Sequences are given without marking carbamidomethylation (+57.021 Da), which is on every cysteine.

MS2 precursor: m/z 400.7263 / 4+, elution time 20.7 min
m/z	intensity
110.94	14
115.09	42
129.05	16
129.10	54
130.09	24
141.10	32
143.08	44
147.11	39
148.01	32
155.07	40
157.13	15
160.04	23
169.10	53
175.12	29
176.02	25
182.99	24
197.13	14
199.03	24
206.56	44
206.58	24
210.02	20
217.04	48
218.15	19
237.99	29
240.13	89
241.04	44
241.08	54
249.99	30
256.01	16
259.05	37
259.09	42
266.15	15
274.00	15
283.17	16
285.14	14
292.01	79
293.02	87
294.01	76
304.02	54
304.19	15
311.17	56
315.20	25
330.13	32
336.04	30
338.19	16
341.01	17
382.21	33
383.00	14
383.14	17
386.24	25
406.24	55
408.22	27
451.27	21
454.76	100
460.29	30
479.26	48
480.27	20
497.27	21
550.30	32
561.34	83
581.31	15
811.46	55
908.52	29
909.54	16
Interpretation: AAPAAPAAAPPAEKAPAK
Conf.: 99%
Alternatives: none in contention
Modifications: none
Chemical formula: C72H118N20O21
Precursor error: -1.2 ppm
Intensity explained: 39%
Protein match: Histone H1.2 (H1-2, P15864)
Location: 4-21
Protein's organism: Mus musculus
Peptide ends: one end was not made by the enzyme
Fragment ions:
110.94	14	unassigned
115.09	42	a2
129.05	16	unassigned
129.10	54	y1-H2O
130.09	24	y1-NH3
141.10	32	unassigned
143.08	44	b2
147.11	39	y1
148.01	32	unassigned
155.07	40	unassigned
157.13	15	unassigned
160.04	23	unassigned
169.10	53	unassigned
175.12	29	unassigned
176.02	25	unassigned
182.99	24	unassigned
197.13	14	unassigned
199.03	24	unassigned
206.56	44	unassigned
206.58	24	unassigned
210.02	20	unassigned
217.04	48	unassigned
218.15	19	y2
237.99	29	unassigned
240.13	89	b3
241.04	44	unassigned
241.08	54	unassigned
249.99	30	unassigned
256.01	16	unassigned
259.05	37	unassigned
259.09	42	unassigned
266.15	15	internal APP
274.00	15	unassigned
283.17	16	a4
285.14	14	unassigned
292.01	79	unassigned
293.02	87	unassigned
294.01	76	unassigned
304.02	54	unassigned
304.19	15	unassigned
311.17	56	b4
315.20	25	y3
330.13	32	unassigned
336.04	30	unassigned
338.19	16	unassigned
341.01	17	unassigned
382.21	33	b5
383.00	14	unassigned
383.14	17	unassigned
386.24	25	y4
406.24	55	y8(2+)
408.22	27	internal PAAPA
451.27	21	a6
454.76	100	y9(2+)
460.29	30	unassigned
479.26	48	b6
480.27	20	unassigned
497.27	21	internal PAEKA
550.30	32	b7
561.34	83	unassigned
581.31	15	unassigned
811.46	55	y8
908.52	29	y9
909.54	16	unassigned

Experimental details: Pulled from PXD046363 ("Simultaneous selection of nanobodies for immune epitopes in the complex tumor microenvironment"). organism=Mus musculus. Nanobodies selected by in vivo phage display against immune cells in tumor-bearing mice were tested for their targets. Nanobody pull-downs from mouse splenocyte membrane protein extracts were analysed by mass spectrometry to identify binding proteins such as PHB2. Sample conditions: material: splenocyte membrane protein extract. Enzymatic digestion was performed using trypsin. Instrument for these spectra: Q Exactive HF.